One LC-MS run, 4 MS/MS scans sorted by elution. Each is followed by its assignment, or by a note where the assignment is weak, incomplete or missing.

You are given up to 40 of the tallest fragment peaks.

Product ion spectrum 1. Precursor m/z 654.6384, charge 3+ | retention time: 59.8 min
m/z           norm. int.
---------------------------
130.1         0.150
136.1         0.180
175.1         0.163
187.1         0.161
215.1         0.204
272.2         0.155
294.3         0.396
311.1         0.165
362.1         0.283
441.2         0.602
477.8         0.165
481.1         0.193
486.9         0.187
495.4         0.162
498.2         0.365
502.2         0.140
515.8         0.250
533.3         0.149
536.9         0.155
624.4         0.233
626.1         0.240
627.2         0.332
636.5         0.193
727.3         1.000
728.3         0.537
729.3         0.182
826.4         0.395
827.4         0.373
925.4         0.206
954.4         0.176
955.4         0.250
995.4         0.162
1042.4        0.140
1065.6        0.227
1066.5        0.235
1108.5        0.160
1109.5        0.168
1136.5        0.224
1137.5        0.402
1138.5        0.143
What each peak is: none made
Plausible peptides: no confident match

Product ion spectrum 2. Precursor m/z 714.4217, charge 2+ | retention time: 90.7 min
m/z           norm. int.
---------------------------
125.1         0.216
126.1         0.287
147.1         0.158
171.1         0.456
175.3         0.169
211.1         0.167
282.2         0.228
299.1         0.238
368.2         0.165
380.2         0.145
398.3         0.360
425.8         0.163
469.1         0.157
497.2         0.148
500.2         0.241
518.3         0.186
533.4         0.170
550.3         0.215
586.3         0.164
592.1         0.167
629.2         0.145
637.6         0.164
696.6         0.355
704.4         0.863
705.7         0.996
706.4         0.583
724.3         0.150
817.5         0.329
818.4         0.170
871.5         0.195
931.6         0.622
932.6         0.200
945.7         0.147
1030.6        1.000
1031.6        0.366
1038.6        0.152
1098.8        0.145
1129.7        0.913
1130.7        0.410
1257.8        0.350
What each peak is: 175.3 y1 +R; 704.4 y6; 817.5 y7 +I; 931.6 y8 +N; 1030.6 y9 +V; 1129.7 y10 +V; 1257.8 y11 +Q; 171.1 b1 +(ac)-K; 299.1 b2 +Q; 398.3 b3 +V; 497.2 b4 +V; 282.2 b2-NH3; 380.2 b3-H2O; 1038.6 b9-NH3; 705.7 precursor-H2O 2+; 818.4 y7 isotope; 932.6 y8 isotope; 1031.6 y9 isotope; 1130.7 y10 isotope
Plausible peptides:
- (ac)-KQVVNIPSFVVR (fairly high, 90%)

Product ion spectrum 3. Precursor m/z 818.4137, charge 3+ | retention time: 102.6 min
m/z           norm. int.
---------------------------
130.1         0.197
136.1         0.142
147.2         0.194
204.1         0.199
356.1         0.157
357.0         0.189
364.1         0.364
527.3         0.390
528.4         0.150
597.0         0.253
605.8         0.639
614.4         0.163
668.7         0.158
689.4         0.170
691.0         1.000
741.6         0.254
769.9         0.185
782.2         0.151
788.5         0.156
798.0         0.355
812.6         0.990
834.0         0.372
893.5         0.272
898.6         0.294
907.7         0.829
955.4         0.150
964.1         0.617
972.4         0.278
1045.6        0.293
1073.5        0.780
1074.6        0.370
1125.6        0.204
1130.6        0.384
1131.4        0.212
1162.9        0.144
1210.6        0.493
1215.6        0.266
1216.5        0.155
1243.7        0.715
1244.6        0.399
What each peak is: none made
Plausible peptides: no peptide assigned

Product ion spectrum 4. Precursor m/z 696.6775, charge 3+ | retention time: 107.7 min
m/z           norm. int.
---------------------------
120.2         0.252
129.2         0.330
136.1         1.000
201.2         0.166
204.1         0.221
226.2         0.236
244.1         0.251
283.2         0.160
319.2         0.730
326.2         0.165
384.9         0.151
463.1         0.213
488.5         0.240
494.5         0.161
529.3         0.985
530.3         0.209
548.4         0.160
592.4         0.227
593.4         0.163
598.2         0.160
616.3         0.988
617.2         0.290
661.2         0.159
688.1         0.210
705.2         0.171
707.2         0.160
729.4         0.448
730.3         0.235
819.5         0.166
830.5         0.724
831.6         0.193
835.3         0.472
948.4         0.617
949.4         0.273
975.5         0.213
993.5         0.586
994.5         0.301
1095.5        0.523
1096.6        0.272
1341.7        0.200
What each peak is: 204.1 y2 +GK; 319.2 y3 +N(deam); 529.3 y5 +PI; 616.3 y6 +S; 729.4 y7 +L; 830.5 y8 +T; 993.5 y9 +Y; 244.1 b2 +DK; 835.3 b7; 948.4 b8 +I; 1095.5 b9 +F; 548.4 b9 2+; 975.5 y9-H2O; 488.5 y9-H2O 2+; 226.2 b2-H2O; 1341.7 b11-H2O; 120.2 imm(F); 136.1 imm(Y); 530.3 y5 isotope; 617.2 y6 isotope; 730.3 y7 isotope; 831.6 y8 isotope; 949.4 b8 isotope; 994.5 y9 isotope; 1096.6 b9 isotope
Plausible peptides:
- DKPSYDEIFYTLSPIN(deam)GK (high, 98%)

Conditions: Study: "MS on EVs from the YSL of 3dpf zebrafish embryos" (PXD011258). The sample was prepared from Danio rerio. The proteins underwent trypsin digestion. Run on LTQ Orbitrap, fragmented with HCD. Expect fragment mass errors of up to 0.5 m/z.